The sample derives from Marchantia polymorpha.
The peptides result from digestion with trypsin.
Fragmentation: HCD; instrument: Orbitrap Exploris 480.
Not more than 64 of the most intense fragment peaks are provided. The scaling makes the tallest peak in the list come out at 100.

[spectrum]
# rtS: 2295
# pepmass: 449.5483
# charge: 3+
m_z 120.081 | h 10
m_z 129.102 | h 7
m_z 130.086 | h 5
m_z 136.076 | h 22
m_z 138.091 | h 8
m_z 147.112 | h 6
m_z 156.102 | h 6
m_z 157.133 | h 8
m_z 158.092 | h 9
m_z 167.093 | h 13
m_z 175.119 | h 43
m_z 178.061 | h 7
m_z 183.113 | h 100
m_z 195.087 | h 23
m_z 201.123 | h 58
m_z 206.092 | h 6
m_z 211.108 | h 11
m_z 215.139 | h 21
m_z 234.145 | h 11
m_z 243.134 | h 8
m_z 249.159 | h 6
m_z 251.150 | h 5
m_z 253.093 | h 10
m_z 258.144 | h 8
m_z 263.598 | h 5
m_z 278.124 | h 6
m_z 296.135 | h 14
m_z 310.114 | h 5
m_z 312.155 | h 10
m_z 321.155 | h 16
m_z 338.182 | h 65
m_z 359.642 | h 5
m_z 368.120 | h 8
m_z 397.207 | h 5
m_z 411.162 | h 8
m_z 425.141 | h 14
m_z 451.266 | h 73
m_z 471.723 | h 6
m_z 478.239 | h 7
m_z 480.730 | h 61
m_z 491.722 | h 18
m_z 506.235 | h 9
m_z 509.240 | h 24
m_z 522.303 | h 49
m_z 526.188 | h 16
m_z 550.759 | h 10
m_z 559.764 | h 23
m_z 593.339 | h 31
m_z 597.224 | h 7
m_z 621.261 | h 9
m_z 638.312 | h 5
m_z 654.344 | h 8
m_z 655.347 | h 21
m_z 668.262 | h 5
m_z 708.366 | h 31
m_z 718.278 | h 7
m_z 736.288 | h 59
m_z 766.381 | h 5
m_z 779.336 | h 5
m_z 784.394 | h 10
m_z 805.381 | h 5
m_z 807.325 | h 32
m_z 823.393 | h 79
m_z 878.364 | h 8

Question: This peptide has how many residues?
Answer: Number of residues: 12.

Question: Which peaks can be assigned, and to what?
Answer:
175.12,y1
338.18,y2
451.27,y3
522.30,y4
593.34,y5
708.37,y6
823.39,y7
480.73,y8(2+)
509.24,y9(2+)
559.76,y10(2+)
158.09,y1-NH3
321.16,y2-NH3
805.38,y7-H2O
471.72,y8-H2O(2+)
550.76,y10-H2O(2+)
211.11,b2-H2O
312.16,b3-H2O
506.24,b5-H2O
621.26,b6-H2O
736.29,b7-H2O
807.33,b8-H2O
878.36,b9-H2O
201.12,a2
167.09,int. GH-CO
195.09,int. GH
253.09,int. HD
258.14,int. VTG
278.12,int. TGH-H2O
296.14,int. TGH
310.11,int. GHD
368.12,int. HDD
411.16,int. TGHD
425.14,int. GHDD
136.08,imm. Y

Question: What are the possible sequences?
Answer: EVTGHDDAALYR
How sure: confident, 99%
Other candidates: none found

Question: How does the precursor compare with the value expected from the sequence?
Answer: Compared with the calculated m/z (449.5494), the error amounts to -2.4 ppm.

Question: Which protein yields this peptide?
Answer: Sucrose-phosphate synthase (Mp_3g02650, A0AAF6AWS0), residues 47 to 58; it is shared, with other genes numbering 1.

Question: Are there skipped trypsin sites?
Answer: Zero missed sites.

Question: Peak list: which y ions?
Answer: y1, y2, y3, y4, y5, y6, y7, y8, y9 and y10.